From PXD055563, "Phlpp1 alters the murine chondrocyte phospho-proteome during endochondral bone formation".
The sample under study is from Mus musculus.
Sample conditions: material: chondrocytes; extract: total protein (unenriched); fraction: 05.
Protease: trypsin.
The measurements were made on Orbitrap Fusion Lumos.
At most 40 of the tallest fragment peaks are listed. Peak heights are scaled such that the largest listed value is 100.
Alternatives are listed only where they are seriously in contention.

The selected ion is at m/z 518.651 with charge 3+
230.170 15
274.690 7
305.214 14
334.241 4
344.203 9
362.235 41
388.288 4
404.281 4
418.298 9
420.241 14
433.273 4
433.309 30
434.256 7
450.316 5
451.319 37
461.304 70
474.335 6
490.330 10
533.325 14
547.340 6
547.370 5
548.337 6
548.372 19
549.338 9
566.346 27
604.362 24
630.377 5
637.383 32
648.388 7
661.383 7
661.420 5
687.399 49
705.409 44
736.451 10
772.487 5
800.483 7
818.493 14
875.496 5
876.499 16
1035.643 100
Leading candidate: [+304.2071]-DIATIVADK[+304.2071]
Probability: 0.99
PTMs: a TMTpro tag on the N-terminus and a TMTpro tag on K9 | Chemical formula: C57[13C]14H122N12[15N]4O21 | Cleavages seen: 8 of 8 | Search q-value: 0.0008 | From protein: Ribosome maturation protein SBDS (Sbds, P70122) | Protein positions: 110-118 | Organism: Mus musculus | Precursor neutral mass: 1552.931 Da | Residues whose order the peaks leave open: none
Ion assignments:
687.399,b4-18
705.409,b4
451.319,y1
637.383,y3
433.309,y1-18
566.346,y2
604.362,b3
420.241,b1
533.325,b2
818.493,b5
305.214,cleaved tag
736.451,y4
800.483,b5-18
548.337,y2-18